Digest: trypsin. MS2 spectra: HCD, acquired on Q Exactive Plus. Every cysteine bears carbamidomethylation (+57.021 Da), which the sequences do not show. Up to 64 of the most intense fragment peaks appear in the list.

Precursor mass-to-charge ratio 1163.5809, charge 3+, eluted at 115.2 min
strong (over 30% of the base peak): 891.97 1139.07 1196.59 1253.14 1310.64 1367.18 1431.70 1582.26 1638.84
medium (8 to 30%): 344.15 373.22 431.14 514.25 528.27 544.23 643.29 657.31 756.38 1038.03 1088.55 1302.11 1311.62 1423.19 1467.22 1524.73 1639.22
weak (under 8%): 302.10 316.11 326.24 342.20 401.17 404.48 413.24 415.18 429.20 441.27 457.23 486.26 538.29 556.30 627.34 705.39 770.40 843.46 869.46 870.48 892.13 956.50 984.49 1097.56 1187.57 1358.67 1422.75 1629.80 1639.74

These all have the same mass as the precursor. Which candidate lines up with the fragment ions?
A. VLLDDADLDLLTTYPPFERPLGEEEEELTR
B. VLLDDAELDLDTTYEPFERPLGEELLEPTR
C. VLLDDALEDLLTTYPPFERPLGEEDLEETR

Selected: B, VLLDDAELDLDTTYEPFERPLGEELLEPTR.

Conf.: 99%
Matched peaks: 373.22 (y3); 705.39 (y12^2); 891.97 (y15^2); 956.50 (y16^2); 1038.03 (y17^2); 1088.55 (y18^2); 1139.07 (y19^2); 1196.59 (y20^2); 1253.14 (y21^2); 1310.64 (y22^2); 1367.18 (y23^2); 1431.70 (y24^2); 1467.22 (y25^2); 1524.73 (y26^2); 1582.26 (y27^2); 326.24 (b3); 441.27 (b4); 556.30 (b5); 627.34 (b6); 756.38 (b7); 869.46 (b8); 984.49 (b9); 1187.57 (y20-18^2); 1358.67 (y23-17^2); 1423.19 (y24-17^2); 1629.80 (y28-18^2); 538.29 (b5-18); 302.10 (int DDA); 316.11 (int DAE); 342.20 (int LLD); 344.15 (int LDD); 415.18 (int LDDA); 431.14 (int DDAE); 457.23 (int LLDD)